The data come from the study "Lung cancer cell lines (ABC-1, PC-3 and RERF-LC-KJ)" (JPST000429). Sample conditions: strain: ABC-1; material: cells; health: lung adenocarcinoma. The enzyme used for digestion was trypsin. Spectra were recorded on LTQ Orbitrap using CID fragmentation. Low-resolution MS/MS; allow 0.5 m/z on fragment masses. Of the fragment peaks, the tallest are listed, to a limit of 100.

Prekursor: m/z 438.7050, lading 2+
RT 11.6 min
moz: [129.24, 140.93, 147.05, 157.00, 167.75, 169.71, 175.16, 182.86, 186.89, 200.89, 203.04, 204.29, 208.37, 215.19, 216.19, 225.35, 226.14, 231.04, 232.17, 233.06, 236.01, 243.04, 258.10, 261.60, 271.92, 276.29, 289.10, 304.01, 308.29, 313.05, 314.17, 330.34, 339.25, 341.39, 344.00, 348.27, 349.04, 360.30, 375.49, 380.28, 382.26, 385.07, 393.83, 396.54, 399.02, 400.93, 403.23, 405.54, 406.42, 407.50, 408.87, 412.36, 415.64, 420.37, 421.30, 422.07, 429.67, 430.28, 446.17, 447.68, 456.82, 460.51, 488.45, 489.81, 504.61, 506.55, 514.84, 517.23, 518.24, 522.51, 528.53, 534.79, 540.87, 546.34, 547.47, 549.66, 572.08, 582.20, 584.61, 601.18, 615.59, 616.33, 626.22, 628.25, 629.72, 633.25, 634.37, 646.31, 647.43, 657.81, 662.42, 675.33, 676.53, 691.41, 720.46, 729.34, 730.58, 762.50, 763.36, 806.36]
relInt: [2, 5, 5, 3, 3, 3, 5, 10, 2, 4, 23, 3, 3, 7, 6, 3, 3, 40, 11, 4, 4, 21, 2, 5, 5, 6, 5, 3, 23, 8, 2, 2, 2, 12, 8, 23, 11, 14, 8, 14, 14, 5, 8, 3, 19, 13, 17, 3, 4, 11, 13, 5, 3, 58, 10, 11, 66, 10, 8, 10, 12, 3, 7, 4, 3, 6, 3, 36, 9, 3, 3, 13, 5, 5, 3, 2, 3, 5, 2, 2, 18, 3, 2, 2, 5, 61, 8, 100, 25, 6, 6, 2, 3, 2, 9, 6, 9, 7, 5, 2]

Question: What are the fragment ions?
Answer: y1 = 147.05, a2 = 203.04, b2 = 231.04, b3 = 360.30, y4-NH3 = 403.23, y4 = 420.37, y4 M+1 = 421.30, precursor-H2O^2 = 429.67, y5 = 517.23, y5 M+1 = 518.24, y6-H2O = 628.25, y6 = 646.31, y6 M+1 = 647.43

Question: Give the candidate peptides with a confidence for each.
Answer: TEEPASDK (confidence 0.99)

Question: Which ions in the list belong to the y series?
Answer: y1, y4, y5 and y6.

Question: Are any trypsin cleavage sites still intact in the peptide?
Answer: None were missed.

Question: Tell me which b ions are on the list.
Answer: b2 and b3.